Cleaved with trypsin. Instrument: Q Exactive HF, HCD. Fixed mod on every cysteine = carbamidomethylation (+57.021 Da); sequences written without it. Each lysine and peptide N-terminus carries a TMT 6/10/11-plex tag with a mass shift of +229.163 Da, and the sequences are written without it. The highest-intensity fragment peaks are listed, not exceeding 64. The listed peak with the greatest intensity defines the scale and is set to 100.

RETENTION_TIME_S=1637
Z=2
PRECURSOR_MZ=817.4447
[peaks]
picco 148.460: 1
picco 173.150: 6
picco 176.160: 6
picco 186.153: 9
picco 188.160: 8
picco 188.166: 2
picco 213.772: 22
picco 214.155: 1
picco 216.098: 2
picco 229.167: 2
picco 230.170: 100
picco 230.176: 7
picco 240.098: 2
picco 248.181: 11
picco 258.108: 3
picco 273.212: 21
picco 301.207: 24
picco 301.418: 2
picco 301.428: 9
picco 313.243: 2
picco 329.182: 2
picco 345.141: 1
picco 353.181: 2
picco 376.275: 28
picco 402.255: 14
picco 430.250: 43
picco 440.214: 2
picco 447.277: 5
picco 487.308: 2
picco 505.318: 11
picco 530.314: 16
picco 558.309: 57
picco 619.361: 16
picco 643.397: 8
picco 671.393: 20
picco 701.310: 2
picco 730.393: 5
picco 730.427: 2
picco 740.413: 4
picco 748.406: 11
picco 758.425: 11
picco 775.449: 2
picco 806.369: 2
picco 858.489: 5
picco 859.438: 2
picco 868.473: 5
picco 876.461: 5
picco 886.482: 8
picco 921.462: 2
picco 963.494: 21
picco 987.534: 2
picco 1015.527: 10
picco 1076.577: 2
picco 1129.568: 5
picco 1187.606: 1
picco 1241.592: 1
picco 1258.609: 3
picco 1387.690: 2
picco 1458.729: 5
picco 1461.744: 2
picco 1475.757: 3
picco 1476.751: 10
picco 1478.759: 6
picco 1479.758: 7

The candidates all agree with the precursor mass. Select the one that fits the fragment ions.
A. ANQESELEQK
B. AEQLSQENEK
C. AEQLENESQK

Option B. Looking at matched b and y ions, we get 3 for A, 16 for B and 8 for C.

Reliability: 0.99
Marked peaks:
* 216.10 = int(SQ)
* 230.17 = whole tag
* 240.10 = int(EQ-18)
* 258.11 = int(EQ)
* 273.21 = a1
* 301.21 = b1
* 329.18 = int(QLS)
* 345.14 = int(SQE)
* 376.28 = y1
* 402.26 = a2
* 430.25 = b2
* 487.31 = y2-18
* 505.32 = y2
* 530.31 = a3
* 558.31 = b3
* 619.36 = y3
* 643.40 = a4
* 671.39 = b4
* 730.39 = y4-18
* 730.43 = a5
* 740.41 = b5-18
* 748.41 = y4
* 758.43 = b5
* 858.49 = a6
* 859.44 = y5-17
* 868.47 = b6-18
* 876.46 = y5
* 886.48 = b6
* 963.49 = y6
* 987.53 = a7
* 1015.53 = b7
* 1076.58 = y7
* 1129.57 = b8
* 1187.61 = y8-17
* 1241.59 = b9-17
* 1258.61 = b9